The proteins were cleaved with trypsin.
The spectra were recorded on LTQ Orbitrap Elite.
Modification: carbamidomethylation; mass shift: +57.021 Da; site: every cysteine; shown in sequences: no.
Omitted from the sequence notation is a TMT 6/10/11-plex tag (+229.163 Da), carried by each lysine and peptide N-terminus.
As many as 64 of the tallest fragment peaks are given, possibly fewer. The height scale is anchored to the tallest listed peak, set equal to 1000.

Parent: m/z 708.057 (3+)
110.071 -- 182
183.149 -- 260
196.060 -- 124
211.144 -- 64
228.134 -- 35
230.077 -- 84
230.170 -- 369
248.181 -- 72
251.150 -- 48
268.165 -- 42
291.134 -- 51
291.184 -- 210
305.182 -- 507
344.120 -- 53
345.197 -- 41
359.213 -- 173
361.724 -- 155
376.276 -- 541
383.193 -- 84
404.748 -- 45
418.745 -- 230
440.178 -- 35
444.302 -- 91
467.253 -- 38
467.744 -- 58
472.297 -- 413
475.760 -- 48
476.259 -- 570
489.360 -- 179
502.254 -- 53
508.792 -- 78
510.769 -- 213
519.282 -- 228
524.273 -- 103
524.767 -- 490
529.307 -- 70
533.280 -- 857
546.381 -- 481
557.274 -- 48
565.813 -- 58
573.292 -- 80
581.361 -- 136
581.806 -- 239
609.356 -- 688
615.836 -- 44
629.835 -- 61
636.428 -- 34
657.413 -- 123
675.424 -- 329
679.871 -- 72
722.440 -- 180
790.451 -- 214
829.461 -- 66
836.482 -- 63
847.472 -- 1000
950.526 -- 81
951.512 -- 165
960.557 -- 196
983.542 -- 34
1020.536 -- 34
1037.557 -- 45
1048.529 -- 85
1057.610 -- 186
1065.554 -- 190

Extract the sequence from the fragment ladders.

Precursor at m/z 708.057 and 3+, hence neutral mass 2121.149 Da.

The y ions, taken from the C-terminus, build up from water plus a proton (19.018):
y1 376.276: +357.258 = K(+229.16)
y2 489.360: +113.084 = L/I
y3 546.381: +57.021 = G
y4 675.424: +129.043 = E
y5 790.451: +115.027 = D
y6 847.472: +57.021 = G
y7 960.557: +113.085 = L/I
y8 1057.610: +97.053 = P
MH+ exceeds the last y ion by 1064.55, corresponding to residues left unassigned

For the b series, read from the N-terminus and start from a proton (1.007):
b1 359.213: +358.206 = E with the terminal +229.16
b2 472.297: +113.084 = L/I
b3 609.356: +137.059 = H
b4 722.440: +113.084 = L/I
b5 836.482: +114.042 = N
b6 951.512: +115.030 = D
b7 1065.554: +114.042 = N

Peptide match ELHLNDNPLGDEGLK; calc. mass 2121.147 Da. The ladders do not distinguish L from I.

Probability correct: 99%
Fragment ions: 847.472: y6, 533.280: b7++, 609.356: b3, 476.259: b6++, 376.276: y1, 305.182: b3++, 524.767: b7-NH3++, 546.381: y3, 472.297: b2, 230.170: cleaved tag, 675.424: y4, 183.149: int(PL-CO), 581.806: b8++, 418.745: b5++, 790.451: y5, 960.557: y7, 1065.554: b7, 1057.610: y8, 110.071: immonium H, 722.440: b4, 489.360: y2, 359.213: b1, 951.512: b6, 361.724: b4++, 581.361: a3, 657.413: y4-H2O, 524.273: b7-H2O++, 444.302: a2, 1048.529: b7-NH3, 230.077: int(ND), 383.193: int(PLGD), 573.292: b8-NH3++, 529.307: y8++, 829.461: y6-H2O, 211.144: int(PL), 836.482: b5, 629.835: b9-NH3++, 467.744: b6-NH3++, 344.120: int(NDN), 251.150: int(LH), 1037.557: a7, 268.165: int(PLG), 467.253: b6-H2O++, 228.134: int(LN)